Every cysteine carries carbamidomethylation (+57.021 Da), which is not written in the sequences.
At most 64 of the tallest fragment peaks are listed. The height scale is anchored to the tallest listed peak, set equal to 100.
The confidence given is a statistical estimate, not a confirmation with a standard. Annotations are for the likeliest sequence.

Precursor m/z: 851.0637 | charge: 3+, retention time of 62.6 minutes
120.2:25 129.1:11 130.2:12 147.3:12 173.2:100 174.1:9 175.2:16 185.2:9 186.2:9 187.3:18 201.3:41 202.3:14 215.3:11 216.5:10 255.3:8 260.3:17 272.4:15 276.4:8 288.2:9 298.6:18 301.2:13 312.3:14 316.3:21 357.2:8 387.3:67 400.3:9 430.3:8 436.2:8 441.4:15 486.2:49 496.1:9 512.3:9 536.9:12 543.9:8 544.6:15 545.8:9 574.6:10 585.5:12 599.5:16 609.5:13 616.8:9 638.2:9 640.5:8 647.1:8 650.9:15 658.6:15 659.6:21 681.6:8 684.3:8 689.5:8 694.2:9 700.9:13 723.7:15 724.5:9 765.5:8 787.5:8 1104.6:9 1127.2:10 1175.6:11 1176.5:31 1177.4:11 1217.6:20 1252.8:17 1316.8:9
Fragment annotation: 175.2 y1, 288.2 y2, 1104.6 y9, 659.6 y11^2+, 723.7 y12^2+, 1175.6 y22^2+, 185.2 b2-H2O
Match: MASAASVTSLADEVNCPICQGTLR (prob. 70%); something else (prob. 30%)
Observed mass: 2550.169 Da

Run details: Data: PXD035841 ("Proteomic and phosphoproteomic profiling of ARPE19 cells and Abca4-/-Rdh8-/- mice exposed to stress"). The study's record names Homo sapiens and Mus musculus. The sample: genotype: Abca4-/-Rdh8-/- double knockout; material: retina. Proteolysis: trypsin. Tandem mass spectra were obtained on Orbitrap Fusion Lumos by means of HCD fragmentation. Low-resolution MS/MS; allow 0.5 m/z on fragment masses.